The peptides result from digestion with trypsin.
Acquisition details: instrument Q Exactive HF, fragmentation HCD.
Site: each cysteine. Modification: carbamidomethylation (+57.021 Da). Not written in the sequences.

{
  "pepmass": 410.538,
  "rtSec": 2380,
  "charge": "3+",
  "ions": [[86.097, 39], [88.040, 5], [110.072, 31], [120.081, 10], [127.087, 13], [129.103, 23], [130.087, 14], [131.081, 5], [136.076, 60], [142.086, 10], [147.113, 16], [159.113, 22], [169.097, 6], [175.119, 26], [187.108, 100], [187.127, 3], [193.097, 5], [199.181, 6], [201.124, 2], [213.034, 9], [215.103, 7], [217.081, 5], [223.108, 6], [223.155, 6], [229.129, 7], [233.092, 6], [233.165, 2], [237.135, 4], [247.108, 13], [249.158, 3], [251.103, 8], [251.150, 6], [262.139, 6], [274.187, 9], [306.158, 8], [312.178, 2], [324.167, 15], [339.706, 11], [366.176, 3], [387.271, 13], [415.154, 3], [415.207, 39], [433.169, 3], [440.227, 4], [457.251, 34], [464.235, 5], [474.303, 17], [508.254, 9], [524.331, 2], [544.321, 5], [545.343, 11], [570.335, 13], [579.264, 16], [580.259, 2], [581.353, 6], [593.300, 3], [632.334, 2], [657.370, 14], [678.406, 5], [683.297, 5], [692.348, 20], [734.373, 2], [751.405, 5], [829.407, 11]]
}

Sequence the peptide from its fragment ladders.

The precursor at m/z 410.538 with charge 3+ has a neutral mass of 1228.592 Da.

We read the y series from the C-terminus, starting from water plus a proton (19.018):
y1 147.113: +128.095 = K
y2 262.139: +115.026 = D
y4 464.235: +202.096 = a mass that would fit A + M, or T + T
y5 579.264: +115.029 = D
y6 692.348: +113.084 = L/I
y7 829.407: +137.059 = H
Last y ion to MH+: 400.19 = an unresolved gap

These steps get as far as {400.19}HLD{202.096}DK, leaving the gaps open. Leu and Ile weigh the same, so both are written L.

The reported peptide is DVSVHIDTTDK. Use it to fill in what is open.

The gap of 400.19 is DVSV, calculated 400.196.
The gap of 202.096 is TT, calculated 202.095.
The peptide's calculated mass is 1228.594 Da.

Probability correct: 99%
What each peak is: {"147.113": "y(1)", "262.139": "y(2)", "464.235": "y(4)", "579.264": "y(5)", "692.348": "y(6)", "829.407": "y(7)", "415.207": "y(7) 2+", "508.254": "y(9) 2+", "215.103": "b(2)", "129.103": "y(1)-H2O", "130.087": "y(1)-NH3", "88.040": "a(1)", "187.108": "a(2)", "217.081": "internal-DT", "223.155": "internal-HI-CO", "237.135": "internal-VH", "251.150": "internal-HI", "306.158": "internal-SVH-H2O", "324.167": "internal-SVH", "366.176": "internal-HID", "86.097": "imm(L/I)", "110.072": "imm(H)"}